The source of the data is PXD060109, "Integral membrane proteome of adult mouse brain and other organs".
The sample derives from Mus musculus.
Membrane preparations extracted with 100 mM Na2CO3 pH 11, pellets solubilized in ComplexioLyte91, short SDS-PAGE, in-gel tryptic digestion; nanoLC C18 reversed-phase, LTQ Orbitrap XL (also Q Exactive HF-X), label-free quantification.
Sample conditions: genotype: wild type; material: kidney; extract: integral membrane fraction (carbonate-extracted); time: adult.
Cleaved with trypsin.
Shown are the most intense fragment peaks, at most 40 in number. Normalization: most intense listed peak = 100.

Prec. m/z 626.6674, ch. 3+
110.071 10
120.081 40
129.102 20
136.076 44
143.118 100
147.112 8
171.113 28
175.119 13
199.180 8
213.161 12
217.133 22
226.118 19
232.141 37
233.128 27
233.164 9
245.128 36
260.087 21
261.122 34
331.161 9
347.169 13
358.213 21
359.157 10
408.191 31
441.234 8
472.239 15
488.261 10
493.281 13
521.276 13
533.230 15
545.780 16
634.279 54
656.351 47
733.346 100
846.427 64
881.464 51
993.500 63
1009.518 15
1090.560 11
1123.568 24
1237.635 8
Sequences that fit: {"GLSGDVLINGAPQPAH(+57.02)FK": "40%", "anything else": "60%"}
Fragment assignments: 110.071 [imm. H] | 120.081 [imm. F] | 129.102 [y1-H2O] | 143.118 [a2] | 147.112 [y1] | 171.113 [b2] | 226.118 [GAP internal] | 260.087 [SGD internal] | 359.157 [SGDV internal] | 441.234 [y7 2+] | 488.261 [y3] | 656.351 [y5] | 881.464 [y7] | 1009.518 [y9] | 1123.568 [y10]